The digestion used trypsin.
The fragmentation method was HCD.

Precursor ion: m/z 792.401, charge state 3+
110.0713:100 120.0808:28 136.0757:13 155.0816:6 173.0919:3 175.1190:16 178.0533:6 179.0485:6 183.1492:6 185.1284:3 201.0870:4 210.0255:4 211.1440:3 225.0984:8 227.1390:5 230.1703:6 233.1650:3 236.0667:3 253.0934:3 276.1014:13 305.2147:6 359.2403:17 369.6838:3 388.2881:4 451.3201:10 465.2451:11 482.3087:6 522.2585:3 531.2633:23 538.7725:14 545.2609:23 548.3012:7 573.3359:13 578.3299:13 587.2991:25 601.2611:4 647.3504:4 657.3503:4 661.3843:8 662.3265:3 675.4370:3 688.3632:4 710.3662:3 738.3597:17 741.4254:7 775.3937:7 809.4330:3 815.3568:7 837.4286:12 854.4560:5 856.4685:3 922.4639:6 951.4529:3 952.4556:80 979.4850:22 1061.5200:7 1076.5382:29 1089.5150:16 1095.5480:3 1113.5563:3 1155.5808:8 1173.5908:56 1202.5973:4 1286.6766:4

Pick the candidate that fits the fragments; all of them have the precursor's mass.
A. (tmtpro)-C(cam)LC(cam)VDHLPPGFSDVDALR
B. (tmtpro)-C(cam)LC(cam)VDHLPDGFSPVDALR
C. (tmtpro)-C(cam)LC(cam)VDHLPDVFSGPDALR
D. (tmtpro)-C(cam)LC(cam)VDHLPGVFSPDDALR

A ((tmtpro)-C(cam)LC(cam)VDHLPPGFSDVDALR).

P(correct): 99%
Labelled peaks: 110.0713 -> H immonium | 952.4556 -> b5 | 1173.5908 -> y11 | 1076.5382 -> y10 | 120.0808 -> F immonium | 587.2991 -> y11 2+ | 545.2609 -> b6 2+ | 979.4850 -> y9 | 738.3597 -> b3 | 359.2403 -> y3 | 175.1190 -> y1 | 1089.5150 -> b6 | 538.7725 -> y10 2+ | 573.3359 -> y5 | 578.3299 -> b2 | 837.4286 -> b4 | 465.2451 -> b1 | 1155.5808 -> y11-H2O | 225.0984 -> internal DH-CO | 1061.5200 -> a6 | 775.3937 -> y7 | 155.0816 -> internal PG | 183.1492 -> internal LP-CO | 305.2147 -> tag ion | 922.4639 -> y8 | 688.3632 -> y6 | 601.2611 -> internal PPGFSD | 1202.5973 -> b7 | 1286.6766 -> y12 | 809.4330 -> a4 | 710.3662 -> a3 | 253.0934 -> internal DH | 185.1284 -> internal AL | 211.1440 -> internal LP